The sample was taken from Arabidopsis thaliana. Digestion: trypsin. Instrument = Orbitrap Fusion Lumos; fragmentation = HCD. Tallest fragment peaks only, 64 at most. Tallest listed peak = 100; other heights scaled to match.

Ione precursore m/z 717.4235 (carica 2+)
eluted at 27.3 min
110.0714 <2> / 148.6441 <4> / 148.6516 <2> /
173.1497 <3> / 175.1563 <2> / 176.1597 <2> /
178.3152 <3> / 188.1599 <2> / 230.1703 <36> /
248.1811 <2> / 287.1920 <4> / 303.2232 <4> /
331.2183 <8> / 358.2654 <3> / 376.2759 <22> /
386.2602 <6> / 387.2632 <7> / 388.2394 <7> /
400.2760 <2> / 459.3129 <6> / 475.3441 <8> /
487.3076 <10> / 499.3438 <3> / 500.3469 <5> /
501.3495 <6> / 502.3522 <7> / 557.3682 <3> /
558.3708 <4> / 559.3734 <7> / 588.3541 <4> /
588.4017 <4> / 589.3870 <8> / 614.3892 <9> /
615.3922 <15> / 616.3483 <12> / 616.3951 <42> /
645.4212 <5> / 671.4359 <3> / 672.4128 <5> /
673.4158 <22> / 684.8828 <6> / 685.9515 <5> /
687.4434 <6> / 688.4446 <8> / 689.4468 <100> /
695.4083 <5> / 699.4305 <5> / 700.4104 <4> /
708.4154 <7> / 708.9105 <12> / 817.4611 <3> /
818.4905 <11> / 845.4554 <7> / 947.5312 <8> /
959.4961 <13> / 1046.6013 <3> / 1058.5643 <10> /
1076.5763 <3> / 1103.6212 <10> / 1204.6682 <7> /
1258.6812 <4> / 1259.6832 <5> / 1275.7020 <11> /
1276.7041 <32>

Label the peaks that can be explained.
230.1703: tag ion
376.2759: y1
959.4961: b7
616.3483: b4
708.9105: p-NH3++
818.4905: y5
1058.5643: b8
487.3076: b3
1103.6212: y8
589.3870: y3
475.3441: y2
947.5312: y6
331.2183: b1
708.4154: p-H2O++
845.4554: b6
388.2394: b2
459.3129: a3
699.4305: y4-H2O
588.3541: a4
303.2232: a1
700.4104: y4-NH3
358.2654: y1-H2O
1046.6013: y7
817.4611: a6

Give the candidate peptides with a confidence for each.
[+229.1629]-TGVETQNVK[+229.1629]
ID confidence: confident
Also possible: none in contention

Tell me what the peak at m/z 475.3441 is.
m/z 475.3441: y2, the last 2 residues (VK), charge 1+.

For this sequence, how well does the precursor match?
The deviation from the calculated m/z of 717.4218 is +2.3 ppm.

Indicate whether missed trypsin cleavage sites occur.
Missed sites: 0.

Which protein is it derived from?
Electron transfer flavoprotein subunit beta, mitochondrial (ETFB, Q9LSW8), residues 24 to 32; it is shared, with other genes numbering 5.